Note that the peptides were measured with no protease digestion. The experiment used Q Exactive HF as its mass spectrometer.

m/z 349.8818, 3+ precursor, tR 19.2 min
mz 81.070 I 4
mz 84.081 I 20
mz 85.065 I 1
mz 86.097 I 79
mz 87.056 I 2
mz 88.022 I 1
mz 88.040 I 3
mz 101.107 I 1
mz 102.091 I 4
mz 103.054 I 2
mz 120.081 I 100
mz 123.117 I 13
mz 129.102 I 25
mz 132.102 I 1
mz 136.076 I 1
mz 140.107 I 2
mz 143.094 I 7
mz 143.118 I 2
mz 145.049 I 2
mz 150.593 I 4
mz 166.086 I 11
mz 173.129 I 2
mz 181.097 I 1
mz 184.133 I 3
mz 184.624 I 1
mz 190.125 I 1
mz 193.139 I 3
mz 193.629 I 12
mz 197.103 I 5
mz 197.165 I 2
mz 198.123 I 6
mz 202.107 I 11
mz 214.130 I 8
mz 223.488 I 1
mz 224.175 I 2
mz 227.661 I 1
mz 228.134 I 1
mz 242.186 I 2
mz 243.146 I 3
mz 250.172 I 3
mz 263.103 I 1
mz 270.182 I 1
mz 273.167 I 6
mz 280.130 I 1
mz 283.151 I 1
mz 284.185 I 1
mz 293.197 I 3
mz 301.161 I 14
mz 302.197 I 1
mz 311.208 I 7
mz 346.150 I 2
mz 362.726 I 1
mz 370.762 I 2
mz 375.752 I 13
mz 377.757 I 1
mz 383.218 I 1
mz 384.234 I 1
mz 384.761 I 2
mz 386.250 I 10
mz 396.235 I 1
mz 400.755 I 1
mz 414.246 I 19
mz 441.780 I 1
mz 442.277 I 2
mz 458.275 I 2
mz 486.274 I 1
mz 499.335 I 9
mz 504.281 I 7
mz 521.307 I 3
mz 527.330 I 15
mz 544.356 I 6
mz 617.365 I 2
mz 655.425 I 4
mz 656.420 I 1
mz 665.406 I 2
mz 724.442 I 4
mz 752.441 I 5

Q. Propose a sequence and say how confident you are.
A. GRSLIKLNF
Confidence in the match: confident, 99%

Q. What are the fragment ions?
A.
| m/z | ion |
|---|---|
| 120.081 | Imm-F |
| 86.097 | Imm-L/I |
| 84.081 | Imm-K-NH3 |
| 414.246 | b4 |
| 527.330 | b5 |
| 301.161 | b3 |
| 375.752 | b7-H2O++ |
| 166.086 | y1 |
| 386.250 | a4 |
| 499.335 | a5 |
| 214.130 | b2 |
| 504.281 | y4-NH3 |
| 273.167 | a3 |
| 197.103 | b2-NH3 |
| 655.425 | b6 |
| 521.307 | y4 |
| 87.056 | Imm-N |
| 384.761 | b7++ |
| 242.186 | internal-IK |
| 617.365 | y5-NH3 |
| 441.780 | b8++ |
| 283.151 | b3-H2O |
| 280.130 | y2 |
| 396.235 | b4-H2O |
| 263.103 | y2-NH3 |
| 101.107 | Imm-K |
| 228.134 | internal-LN |

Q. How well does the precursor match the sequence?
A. Calculated m/z: 349.8818; error: -0.1 ppm.

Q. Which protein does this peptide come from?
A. RING-type E3 ubiquitin-protein ligase PPIL2 (PPIL2, Q13356), residues 85 to 93.